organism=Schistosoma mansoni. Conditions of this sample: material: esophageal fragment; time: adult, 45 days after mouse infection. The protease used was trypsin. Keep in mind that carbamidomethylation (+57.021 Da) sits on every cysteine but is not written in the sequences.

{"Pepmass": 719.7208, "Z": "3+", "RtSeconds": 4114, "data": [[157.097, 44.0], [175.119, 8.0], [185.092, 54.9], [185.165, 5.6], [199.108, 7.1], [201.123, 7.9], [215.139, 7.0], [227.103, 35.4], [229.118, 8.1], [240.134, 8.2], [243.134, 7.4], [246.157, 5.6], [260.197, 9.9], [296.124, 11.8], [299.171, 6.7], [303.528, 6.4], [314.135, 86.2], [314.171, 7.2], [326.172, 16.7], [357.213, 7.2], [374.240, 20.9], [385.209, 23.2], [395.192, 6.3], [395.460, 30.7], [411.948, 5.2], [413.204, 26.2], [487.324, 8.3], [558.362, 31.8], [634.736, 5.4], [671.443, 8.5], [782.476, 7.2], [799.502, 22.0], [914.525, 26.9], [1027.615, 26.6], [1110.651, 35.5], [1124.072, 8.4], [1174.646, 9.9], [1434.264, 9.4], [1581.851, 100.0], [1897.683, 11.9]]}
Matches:
1) SPEVIEAEKM[+15.9949]LDQLALNLK (secure)
PTMs: oxidation on M10 | Chemical formula: C94H161N23O32S | Mass error: +0.3 ppm | Cleavages seen: 12 of 18 | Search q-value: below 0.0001 | Protein match: Putative titin (G4V6G9) | Measured neutral mass: 2156.141 Da | Order not fixed by the main ion series: S1-P2, I5-K9, L18-K19
Peak labels:
mz,ion
157.097,a2
185.092,b2
199.108,int(PE-CO)
201.123,int(EV-CO)
215.139,int(IE-CO)
227.103,int(PE)
229.118,int(EV)
243.134,int(IE)
260.197,y2
296.124,b3-H2O
299.171,int(ALN)
314.135,b3
314.171,int(IEA)
326.172,int(PEV)
357.213,y3-NH3
374.240,y3
385.209,a4
395.192,b4-H2O
413.204,b4
487.324,y4
558.362,y5
671.443,y6
782.476,y7-NH3
799.502,y7
914.525,y8
1027.615,y9
1110.651,y10-CH4SO
1174.646,y10